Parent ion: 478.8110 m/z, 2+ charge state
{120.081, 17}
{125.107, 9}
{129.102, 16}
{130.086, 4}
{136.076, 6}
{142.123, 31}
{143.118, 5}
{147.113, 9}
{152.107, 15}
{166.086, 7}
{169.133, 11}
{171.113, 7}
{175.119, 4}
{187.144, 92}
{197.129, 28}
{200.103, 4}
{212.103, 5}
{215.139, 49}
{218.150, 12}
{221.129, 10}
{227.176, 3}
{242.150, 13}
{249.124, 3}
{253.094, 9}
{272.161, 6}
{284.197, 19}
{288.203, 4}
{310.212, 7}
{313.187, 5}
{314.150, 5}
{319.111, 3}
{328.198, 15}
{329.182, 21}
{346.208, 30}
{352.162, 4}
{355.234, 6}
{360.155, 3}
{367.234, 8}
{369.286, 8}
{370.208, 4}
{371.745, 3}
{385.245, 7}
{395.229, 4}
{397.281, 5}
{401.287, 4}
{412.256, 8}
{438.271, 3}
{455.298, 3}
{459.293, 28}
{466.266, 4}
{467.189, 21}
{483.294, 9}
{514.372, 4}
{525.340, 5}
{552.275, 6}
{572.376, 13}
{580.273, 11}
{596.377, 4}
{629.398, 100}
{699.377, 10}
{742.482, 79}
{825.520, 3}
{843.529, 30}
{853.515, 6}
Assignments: 129.102 y1-H2O+; 130.086 y1-NH3+; 143.118 LG-CO internal; 147.113 y1+; 171.113 LG internal; 187.144 a2+; 197.129 b2-H2O+; 200.103 QA internal; 215.139 b2+; 218.150 y2+; 227.176 LI internal; 242.150 IQ internal; 272.161 TLG internal; 284.197 LGL internal; 310.212 b3-H2O+; 313.187 IQA internal; 328.198 y3-H2O+; 329.182 y3-NH3+; 346.208 y3+; 355.234 LIQ internal; 367.234 b4-H2O+; 371.745 y7++; 385.245 b4+; 397.281 LGLI internal; 412.256 GLIQ internal; 459.293 y4+; 572.376 y5+; 629.398 y6+; 742.482 y7+; 825.520 y8-H2O+; 843.529 y8+
Suggested sequence: LTLGLIQAK 99%
Formula: C44H81N11O12; Precursor mass error: +0.9 ppm; Bond coverage: 8 of 8; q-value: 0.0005; Source protein: Ribonuclease J (rnj, A0A857DIE5); Location: 97-105; Protein's organism: Dehalobacter restrictus; Stretches of unproven order: none

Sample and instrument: Origin (species): Dehalobacter restrictus. Digestion protease: trypsin. Instrument: Orbitrap Exploris 480; fragmentation: HCD.